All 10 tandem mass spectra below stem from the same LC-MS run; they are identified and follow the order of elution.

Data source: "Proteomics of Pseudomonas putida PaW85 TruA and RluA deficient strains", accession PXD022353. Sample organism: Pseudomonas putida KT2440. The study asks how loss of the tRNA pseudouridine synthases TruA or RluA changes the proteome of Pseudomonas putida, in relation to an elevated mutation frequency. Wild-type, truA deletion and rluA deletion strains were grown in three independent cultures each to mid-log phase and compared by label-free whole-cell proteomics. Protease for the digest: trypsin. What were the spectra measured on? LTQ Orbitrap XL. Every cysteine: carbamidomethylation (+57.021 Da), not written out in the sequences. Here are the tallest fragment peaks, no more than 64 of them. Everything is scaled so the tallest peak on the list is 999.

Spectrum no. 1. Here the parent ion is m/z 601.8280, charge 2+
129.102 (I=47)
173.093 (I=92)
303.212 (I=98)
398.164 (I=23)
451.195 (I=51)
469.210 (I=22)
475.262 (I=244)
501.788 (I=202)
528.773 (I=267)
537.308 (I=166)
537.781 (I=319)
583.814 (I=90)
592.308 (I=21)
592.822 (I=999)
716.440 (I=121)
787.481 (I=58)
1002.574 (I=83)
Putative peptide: EAGGTALKGDRK, 99%
Formula: C49H87N17O18
Intensity explained: 83%
Ion assignments: parent-H2O^2+ at 592.822 | b11^2+ at 528.773 | y4 at 475.262 | y10^2+ at 501.788 | y11^2+ at 537.308 | y6 at 716.440 | y2 at 303.212 | a2 at 173.093 | y10 at 1002.574 | y7 at 787.481 | y1-H2O at 129.102 | b5-H2O at 398.164 | b6-H2O at 469.210

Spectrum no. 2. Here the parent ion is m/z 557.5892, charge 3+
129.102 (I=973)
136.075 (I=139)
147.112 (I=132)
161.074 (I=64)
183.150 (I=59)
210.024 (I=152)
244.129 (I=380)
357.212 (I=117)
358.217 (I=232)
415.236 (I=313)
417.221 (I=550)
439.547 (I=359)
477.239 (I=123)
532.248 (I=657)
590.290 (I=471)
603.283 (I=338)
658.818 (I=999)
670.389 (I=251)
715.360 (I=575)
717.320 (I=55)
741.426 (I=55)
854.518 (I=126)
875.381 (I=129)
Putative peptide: GMGPDQPIASNADANGR, 90%
Formula: C66H107N23O26S
Intensity explained: 25%
Ion assignments: y5 at 532.248 | y4 at 417.221 | y6 at 603.283 | y9 at 875.381 | a2 at 161.074 | y7 at 717.320

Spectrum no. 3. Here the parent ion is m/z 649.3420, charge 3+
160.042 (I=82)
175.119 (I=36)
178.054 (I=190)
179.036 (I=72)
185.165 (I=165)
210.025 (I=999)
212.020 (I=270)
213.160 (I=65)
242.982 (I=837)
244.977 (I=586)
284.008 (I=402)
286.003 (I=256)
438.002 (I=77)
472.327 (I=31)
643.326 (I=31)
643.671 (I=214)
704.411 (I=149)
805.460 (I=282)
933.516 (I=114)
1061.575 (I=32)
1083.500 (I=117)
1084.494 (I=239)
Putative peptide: REDKNLEQQTTMALIR, 90%
Formula: C80H140N26O28S
Intensity explained: 17%
Ion assignments: y7 at 805.460 | parent-NH3^3+ at 643.671 | y6 at 704.411 | y8 at 933.516 | y1 at 175.119 | y9 at 1061.575 | y4 at 472.327 | b5 at 643.326

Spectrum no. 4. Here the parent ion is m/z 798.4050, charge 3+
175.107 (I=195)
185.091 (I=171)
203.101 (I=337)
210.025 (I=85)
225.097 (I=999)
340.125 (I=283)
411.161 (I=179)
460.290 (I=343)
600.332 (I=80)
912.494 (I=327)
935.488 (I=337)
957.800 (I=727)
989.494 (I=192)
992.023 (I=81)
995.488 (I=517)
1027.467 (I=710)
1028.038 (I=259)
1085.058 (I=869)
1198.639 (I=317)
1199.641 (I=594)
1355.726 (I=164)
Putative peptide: SHDALSENALSVEKTTGEVHLR, 90%
Formula: C100H165N31O37
Intensity explained: 51%
Ion assignments: b2 at 225.097 | y20^2+ at 1085.058 | y17^2+ at 935.488 | internal-TT at 203.101 | y8 at 912.494 | b3 at 340.125 | internal-TT-CO at 175.107 | b4 at 411.161 | internal-TT-H2O at 185.091 | y12 at 1355.726 | y18^2+ at 992.023

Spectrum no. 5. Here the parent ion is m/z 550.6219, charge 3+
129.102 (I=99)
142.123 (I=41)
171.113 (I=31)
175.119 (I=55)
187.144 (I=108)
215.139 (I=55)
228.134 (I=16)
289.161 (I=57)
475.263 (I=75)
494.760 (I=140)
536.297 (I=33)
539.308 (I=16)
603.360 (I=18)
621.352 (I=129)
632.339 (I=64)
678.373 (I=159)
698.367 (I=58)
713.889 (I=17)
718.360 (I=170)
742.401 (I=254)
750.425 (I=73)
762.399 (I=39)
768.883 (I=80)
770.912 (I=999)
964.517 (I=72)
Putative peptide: LTGDGEIDVFKGGVSR, 99%
Formula: C71H116N20O25
Intensity explained: 27%
Ion assignments: y14^2+ at 718.360 | a2 at 187.144 | y15^2+ at 768.883 | y5 at 475.263 | y7 at 750.425 | y9 at 964.517 | y12^2+ at 632.339 | y1 at 175.119 | b2 at 215.139 | y6 at 603.360 | y10^2+ at 539.308

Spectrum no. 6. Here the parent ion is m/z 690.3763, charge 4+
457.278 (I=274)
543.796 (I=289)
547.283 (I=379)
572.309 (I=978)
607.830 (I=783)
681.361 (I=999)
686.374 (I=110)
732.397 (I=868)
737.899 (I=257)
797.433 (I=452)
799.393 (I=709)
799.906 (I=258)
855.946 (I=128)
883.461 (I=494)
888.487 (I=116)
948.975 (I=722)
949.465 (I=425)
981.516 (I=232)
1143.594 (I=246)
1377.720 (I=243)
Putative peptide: AGLKSPDKPVGSFLFAGPTGVGKTEAAR, 90%
Formula: C124H200N34O37
Intensity explained: 66%
Ion assignments: y14^2+ at 681.361 | y12^2+ at 572.309 | y7 at 732.397 | y13^2+ at 607.830 | y18^2+ at 883.461 | y5 at 547.283 | y11^2+ at 543.796 | b5 at 457.278 | y15^2+ at 737.899 | y12 at 1143.594 | y20^2+ at 981.516 | y9 at 888.487

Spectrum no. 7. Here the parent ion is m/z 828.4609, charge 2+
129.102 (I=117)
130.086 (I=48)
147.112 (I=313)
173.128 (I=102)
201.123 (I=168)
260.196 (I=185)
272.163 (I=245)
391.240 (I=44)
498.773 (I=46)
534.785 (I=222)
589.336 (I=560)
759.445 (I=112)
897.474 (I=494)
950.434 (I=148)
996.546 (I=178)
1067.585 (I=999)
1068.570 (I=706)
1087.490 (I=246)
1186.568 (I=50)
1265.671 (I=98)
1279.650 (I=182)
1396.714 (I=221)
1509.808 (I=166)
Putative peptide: VREGGVLADVAPTMLK, 90%
Formula: C72H126N20O22S
Intensity explained: 63%
Ion assignments: b11 at 1067.585 | y5 at 589.336 | b9 at 897.474 | y1 at 147.112 | b14 at 1396.714 | y2 at 260.196 | b10 at 996.546 | b15 at 1509.808 | y1-H2O at 129.102 | y7 at 759.445 | b13 at 1265.671 | y1-NH3 at 130.086 | b10^2+ at 498.773 | y3 at 391.240

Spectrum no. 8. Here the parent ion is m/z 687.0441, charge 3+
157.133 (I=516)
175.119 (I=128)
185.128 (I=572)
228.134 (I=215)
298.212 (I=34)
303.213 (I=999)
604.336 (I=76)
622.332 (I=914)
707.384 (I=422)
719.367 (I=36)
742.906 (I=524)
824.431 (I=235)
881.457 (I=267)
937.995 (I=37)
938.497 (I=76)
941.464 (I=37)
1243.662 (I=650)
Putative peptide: ALLNYAGLPADLKDSVDKR, 99%
Formula: C91H151N25O29
Intensity explained: 99%
Ion assignments: y2 at 303.213 | y11^2+ at 622.332 | y11 at 1243.662 | b2 at 185.128 | y14^2+ at 742.906 | a2 at 157.133 | y13^2+ at 707.384 | y16^2+ at 881.457 | y15^2+ at 824.431 | internal-LN at 228.134 | y1 at 175.119 | y17^2+ 13C at 938.497 | y5 at 604.336 | y17^2+ at 937.995 | y6 at 719.367 | b3 at 298.212

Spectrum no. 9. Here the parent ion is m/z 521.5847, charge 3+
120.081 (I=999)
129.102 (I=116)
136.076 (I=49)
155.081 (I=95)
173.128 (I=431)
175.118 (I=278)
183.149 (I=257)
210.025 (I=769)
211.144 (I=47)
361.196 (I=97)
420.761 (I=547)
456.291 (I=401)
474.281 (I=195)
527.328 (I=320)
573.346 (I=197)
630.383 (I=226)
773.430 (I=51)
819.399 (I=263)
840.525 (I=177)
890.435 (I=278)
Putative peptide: WVCDTQAEVLWR, 90%
Formula: C70H103N19O20S
Intensity explained: 14%
Ion assignments: y1 at 175.118 | y4 at 573.346 | y3 at 474.281 | y2 at 361.196 | y6 at 773.430

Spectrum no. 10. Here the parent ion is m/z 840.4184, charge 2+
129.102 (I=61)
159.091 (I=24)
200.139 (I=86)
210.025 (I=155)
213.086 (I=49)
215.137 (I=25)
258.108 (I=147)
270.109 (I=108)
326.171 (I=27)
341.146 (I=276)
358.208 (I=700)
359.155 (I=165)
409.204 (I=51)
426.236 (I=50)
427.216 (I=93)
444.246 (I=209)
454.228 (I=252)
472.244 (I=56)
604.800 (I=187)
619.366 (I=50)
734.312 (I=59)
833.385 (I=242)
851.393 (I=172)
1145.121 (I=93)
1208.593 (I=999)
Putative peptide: AGETLPGDSFFTVPGGK, 90%
Formula: C76H114N18O25
Intensity explained: 73%
Ion assignments: y12 at 1208.593 | y4 at 358.208 | b4-H2O at 341.146 | b5-H2O at 454.228 | a5 at 444.246 | y12^2+ at 604.800 | b4 at 359.155 | b3 at 258.108 | internal-PGD at 270.109 | y1-H2O at 129.102 | b5 at 472.244 | internal-TL at 215.137